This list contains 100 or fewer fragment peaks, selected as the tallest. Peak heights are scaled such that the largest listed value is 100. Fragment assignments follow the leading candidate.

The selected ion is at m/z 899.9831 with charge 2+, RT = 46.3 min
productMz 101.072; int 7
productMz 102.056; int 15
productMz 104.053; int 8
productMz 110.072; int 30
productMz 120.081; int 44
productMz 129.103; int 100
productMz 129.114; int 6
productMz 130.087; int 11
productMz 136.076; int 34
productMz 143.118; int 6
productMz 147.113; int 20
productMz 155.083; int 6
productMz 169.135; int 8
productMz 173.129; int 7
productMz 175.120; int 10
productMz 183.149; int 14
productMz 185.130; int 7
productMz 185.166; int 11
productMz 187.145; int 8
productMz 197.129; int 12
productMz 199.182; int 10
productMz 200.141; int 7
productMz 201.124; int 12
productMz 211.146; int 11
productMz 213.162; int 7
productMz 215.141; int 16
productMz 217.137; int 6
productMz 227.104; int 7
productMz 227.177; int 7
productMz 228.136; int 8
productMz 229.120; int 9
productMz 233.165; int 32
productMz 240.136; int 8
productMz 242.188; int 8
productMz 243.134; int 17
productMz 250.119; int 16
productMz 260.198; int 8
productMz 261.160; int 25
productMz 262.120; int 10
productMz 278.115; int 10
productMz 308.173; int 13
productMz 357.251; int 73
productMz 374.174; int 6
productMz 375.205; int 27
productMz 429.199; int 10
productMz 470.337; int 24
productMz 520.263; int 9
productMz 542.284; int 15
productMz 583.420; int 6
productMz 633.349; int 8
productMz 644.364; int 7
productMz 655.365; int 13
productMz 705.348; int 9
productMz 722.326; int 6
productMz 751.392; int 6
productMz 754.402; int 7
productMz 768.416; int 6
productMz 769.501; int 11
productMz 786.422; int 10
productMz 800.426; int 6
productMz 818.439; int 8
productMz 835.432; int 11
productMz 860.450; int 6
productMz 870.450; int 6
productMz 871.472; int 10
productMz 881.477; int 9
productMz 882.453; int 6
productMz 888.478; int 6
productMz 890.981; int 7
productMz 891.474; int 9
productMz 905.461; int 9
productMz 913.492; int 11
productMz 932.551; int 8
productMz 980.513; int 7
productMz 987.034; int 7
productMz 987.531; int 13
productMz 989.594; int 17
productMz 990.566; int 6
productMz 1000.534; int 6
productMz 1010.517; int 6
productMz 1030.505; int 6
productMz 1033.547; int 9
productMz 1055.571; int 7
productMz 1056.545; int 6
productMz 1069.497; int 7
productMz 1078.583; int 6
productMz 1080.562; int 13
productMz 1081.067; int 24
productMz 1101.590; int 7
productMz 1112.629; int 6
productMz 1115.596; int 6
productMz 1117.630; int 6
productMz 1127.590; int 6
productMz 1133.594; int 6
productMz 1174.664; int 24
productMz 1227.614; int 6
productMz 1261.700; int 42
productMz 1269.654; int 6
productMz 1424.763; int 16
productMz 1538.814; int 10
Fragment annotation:
y1 +K	147.113
y2 +L	260.198
y3 +P	357.251
y4 +L	470.337
y5 +L	583.420
y6 +W	769.501
y8 +GY	989.594
y10 +GQ	1174.664
y11 +S	1261.700
y12 +Y	1424.763
y13 +N	1538.814
b2 +LF	261.160
b3 +N	375.205
y1-H2O	129.103
y1-NH3	130.087
y2-H2O	242.188
b4-H2O	520.263
a2	233.165
precursor-H2O²⁺	890.981
precursor-NH3²⁺	891.474
Imm-Q	101.072
Imm-F	120.081
Imm-Y	136.076
Peptide: LFNYSGQGYWLLPLK
Confidence in the match: confident, 99%
Lower-ranked matches: nothing close
Mods: none
Molecular formula: C89H127N19O21
Precursor mass error: +3.5 ppm
Matched intensity: 45%
Bonds covered: 11 of 14
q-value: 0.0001
Protein: Conserved archaeal protein (MMP0141, Q6M0X7)
Position in protein: 174-188
Species: Methanococcus maripaludis
Neutral mass: 1797.952 Da

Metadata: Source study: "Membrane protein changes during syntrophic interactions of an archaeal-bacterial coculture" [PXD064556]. The study covers Nitratidesulfovibrio vulgaris str. Hildenborough and Methanococcus maripaludis S2. The proteins underwent trypsin digestion. MS/MS on Orbitrap Exploris 480, fragmentation by HCD.